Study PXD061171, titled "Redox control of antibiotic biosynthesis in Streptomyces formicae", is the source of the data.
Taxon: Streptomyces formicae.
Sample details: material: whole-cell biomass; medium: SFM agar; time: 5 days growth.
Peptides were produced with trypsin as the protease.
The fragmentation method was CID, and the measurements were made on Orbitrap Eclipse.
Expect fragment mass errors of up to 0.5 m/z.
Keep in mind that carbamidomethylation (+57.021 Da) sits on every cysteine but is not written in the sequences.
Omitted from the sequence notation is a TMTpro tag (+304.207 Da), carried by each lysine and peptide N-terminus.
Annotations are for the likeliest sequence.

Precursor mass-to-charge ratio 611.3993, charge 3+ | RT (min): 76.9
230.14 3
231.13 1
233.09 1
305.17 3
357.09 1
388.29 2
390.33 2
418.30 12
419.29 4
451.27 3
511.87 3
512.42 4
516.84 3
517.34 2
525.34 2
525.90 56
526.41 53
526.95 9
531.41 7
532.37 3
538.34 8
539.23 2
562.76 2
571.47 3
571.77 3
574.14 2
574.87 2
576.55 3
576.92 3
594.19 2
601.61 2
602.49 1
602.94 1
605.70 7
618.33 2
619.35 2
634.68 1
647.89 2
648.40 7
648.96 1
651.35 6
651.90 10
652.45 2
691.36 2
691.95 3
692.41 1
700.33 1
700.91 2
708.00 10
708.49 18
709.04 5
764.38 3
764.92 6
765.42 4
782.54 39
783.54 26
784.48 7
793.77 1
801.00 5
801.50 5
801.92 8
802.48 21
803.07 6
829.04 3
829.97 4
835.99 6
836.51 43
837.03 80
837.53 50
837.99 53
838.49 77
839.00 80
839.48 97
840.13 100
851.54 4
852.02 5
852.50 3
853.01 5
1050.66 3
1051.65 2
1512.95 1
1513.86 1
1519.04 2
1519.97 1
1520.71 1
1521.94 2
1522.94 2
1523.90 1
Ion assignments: 525.90 b4++, 782.54 y4, 418.30 b1, 708.00 y7++, 651.90 y6++, 538.34 y2, 531.41 b2, 419.29 b1 M+1, 765.42 y4-NH3, 451.27 y1, 532.37 b2 M+1, 1050.66 b4, 618.33 b3, 390.33 a1, 647.89 b6++, 539.23 y2 M+1, 1051.65 b4 M+1
Interpretation: LLSKPFSK
Chance of being right: 90%
Mods: only the fixed ones; Matched intensity: 16%; Backbone bonds with an ion: 6 of 7; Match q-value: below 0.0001; From protein: Pyrrolo-quinoline quinone repeat domain-containing protein (KY5_3345c, A0A291QA52); Position in protein: 613-620; Taxon: Streptomyces formicae; Measured neutral mass: 1831.176 Da; Order taken from the database: P5-F6